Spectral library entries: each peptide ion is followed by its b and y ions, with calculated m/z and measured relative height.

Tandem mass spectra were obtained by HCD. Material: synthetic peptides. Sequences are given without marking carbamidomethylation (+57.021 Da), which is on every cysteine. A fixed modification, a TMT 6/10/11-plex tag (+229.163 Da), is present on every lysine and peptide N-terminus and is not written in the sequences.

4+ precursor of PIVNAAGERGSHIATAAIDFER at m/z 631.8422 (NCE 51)
m=175.119 h=100 (y1)
m=226.119 h=21 (y3(2+))
m=304.162 h=3 (y2)
m=327.223 h=2 (b1)
m=440.307 h=47 (b2)
m=451.230 h=39 (y3)
m=539.375 h=22 (b3)
m=566.257 h=9 (y4)
m=569.333 h=6 (b9(2+))
m=597.843 h=5 (b10(2+))
m=641.359 h=10 (b11(2+))
m=653.418 h=22 (b4)
m=679.341 h=5 (y5)
m=709.889 h=9 (b12(2+))
m=724.456 h=10 (b5)
m=750.378 h=6 (y6)
m=795.493 h=5 (b6)
m=821.415 h=5 (y7)
m=922.463 h=4 (y8)
m=981.557 h=2 (b8)
m=993.500 h=4 (y9)

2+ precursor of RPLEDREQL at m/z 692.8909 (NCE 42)
m=132.102 h=7 (y1)
m=260.160 h=5 (y2)
m=363.229 h=6 (b4(2+))
m=386.271 h=83 (b1)
m=420.742 h=57 (b5(2+))
m=498.793 h=23 (b6(2+))
m=545.304 h=62 (y4)
m=563.314 h=29 (b7(2+))
m=596.408 h=5 (b3)
m=627.344 h=21 (b8(2+))
m=660.331 h=36 (y5)
m=725.451 h=19 (b4)
m=789.374 h=8 (y6)
m=840.478 h=41 (b5)
m=902.458 h=4 (y7)
m=999.511 h=100 (y8)

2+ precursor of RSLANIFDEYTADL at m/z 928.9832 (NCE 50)
m=132.102 h=31 (y1)
m=247.129 h=14 (y2)
m=473.303 h=16 (b2)
m=516.314 h=4 (b7(2+))
m=573.827 h=29 (b8(2+))
m=586.387 h=15 (b3)
m=657.424 h=34 (b4)
m=771.467 h=100 (b5)
m=884.552 h=6 (b6)
m=1146.647 h=11 (b8)

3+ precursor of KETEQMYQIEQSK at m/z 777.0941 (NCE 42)
m=294.218 h=2 (b1(2+))
m=358.739 h=9 (b2(2+))
m=376.276 h=21 (y1)
m=409.263 h=8 (b3(2+))
m=463.308 h=32 (y2)
m=473.784 h=43 (b4(2+))
m=537.813 h=100 (b5(2+))
m=587.428 h=6 (b1)
m=591.366 h=21 (y3)
m=603.334 h=40 (b6(2+))
m=684.865 h=15 (b7(2+))
m=716.471 h=5 (b2)
m=720.409 h=23 (y4)
m=748.895 h=11 (b8(2+))
m=805.437 h=1 (b9(2+))
m=817.518 h=2 (b3)
m=833.493 h=11 (y5)
m=946.561 h=9 (b4)
m=961.552 h=3 (y6)
m=1074.620 h=11 (b5)
m=1124.615 h=2 (y7)
m=1205.660 h=4 (b6)
m=1368.723 h=2 (b7)

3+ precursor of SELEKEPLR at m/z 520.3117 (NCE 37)
m=175.119 h=63 (y1)
m=288.203 h=1 (y2)
m=317.202 h=7 (b1)
m=385.256 h=50 (y3)
m=436.282 h=17 (y5(2+))
m=446.245 h=18 (b2)
m=500.803 h=4 (y6(2+))
m=514.298 h=12 (y4)
m=523.318 h=34 (b5(2+))
m=557.345 h=16 (y7(2+))
m=559.329 h=12 (b3)
m=587.840 h=100 (b6(2+))
m=621.866 h=5 (y8(2+))
m=636.366 h=22 (b7(2+))
m=688.371 h=12 (b4)
m=692.908 h=38 (b8(2+))
m=1174.672 h=3 (b6)

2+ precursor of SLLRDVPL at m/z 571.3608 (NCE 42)
m=229.155 h=100 (y2)
m=317.202 h=8 (b1)
m=350.239 h=13 (b4(2+))
m=407.753 h=97 (b5(2+))
m=430.286 h=22 (b2)
m=457.287 h=6 (b6(2+))
m=505.813 h=6 (b7(2+))
m=543.370 h=19 (b3)
m=599.351 h=2 (y5)
m=712.435 h=5 (y6)
m=814.498 h=7 (b5)
m=825.519 h=3 (y7)

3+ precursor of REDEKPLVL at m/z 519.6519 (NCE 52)
m=132.102 h=6 (y1)
m=193.639 h=13 (b1(2+))
m=231.170 h=16 (y2)
m=258.161 h=10 (b2(2+))
m=315.674 h=100 (b3(2+))
m=344.254 h=16 (y3)
m=380.195 h=17 (b4(2+))
m=386.271 h=13 (b1)
m=441.307 h=3 (y4)
m=515.314 h=5 (b2)
m=558.824 h=3 (b5(2+))
m=630.341 h=19 (b3)
m=759.383 h=16 (b4)